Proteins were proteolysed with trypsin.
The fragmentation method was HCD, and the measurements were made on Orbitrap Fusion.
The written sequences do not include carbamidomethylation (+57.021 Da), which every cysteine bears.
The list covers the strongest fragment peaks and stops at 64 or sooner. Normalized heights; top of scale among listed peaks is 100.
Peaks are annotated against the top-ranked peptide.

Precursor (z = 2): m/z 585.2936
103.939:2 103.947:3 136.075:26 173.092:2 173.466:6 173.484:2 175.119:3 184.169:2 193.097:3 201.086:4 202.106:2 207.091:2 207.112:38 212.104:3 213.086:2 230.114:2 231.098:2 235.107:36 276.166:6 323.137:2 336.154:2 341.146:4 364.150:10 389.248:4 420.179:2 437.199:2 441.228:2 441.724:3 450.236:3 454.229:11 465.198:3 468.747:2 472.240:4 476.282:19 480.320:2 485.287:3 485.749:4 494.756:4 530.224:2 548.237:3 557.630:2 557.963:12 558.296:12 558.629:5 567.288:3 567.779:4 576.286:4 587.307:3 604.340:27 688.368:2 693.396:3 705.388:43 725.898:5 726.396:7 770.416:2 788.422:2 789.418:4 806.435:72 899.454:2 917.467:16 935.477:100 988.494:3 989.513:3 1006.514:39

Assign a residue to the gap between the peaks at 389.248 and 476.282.
The gap is 87.034, which matches serine (S), residue mass 87.032.

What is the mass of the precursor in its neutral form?
Using (m/z − 1.00728) × 2, the mass is 1168.573 Da.

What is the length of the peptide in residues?
It contains 10 residues.

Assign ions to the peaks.
175.119 -> y_1 +R; 276.166 -> y_2 +T; 389.248 -> y_3 +I; 476.282 -> y_4 +S; 604.340 -> y_5 +Q; 705.388 -> y_6 +T; 806.435 -> y_7 +T; 935.477 -> y_8 +E; 1006.514 -> y_9 +A; 235.107 -> b_2 +YA; 364.150 -> b_3 +E; 465.198 -> b_4 +T; 688.368 -> y_6-NH3; 788.422 -> y_7-H2O; 917.467 -> y_8-H2O; 494.756 -> y_9-H2O²⁺; 548.237 -> b_5-H2O; 207.112 -> a_2; 336.154 -> a_3; 437.199 -> a_4; 576.286 -> parent-H2O²⁺; 173.092 -> int. AE-CO; 201.086 -> int. AE; 212.104 -> int. TQ-H2O; 213.086 -> int. ET-H2O; 230.114 -> int. TQ; 231.098 -> int. ET; 136.075 -> imm Y

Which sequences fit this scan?
YAETTQSITR [99%]

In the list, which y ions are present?
y1, y2, y3, y4, y5, y6, y7, y8 and y9.

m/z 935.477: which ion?
m/z 935.477 = y_8; the last 8 residues (ETTQSITR), charge 1+.

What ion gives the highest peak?
At m/z 935.477 the ion is y_8, which denotes the last 8 residues (ETTQSITR), charge 1+.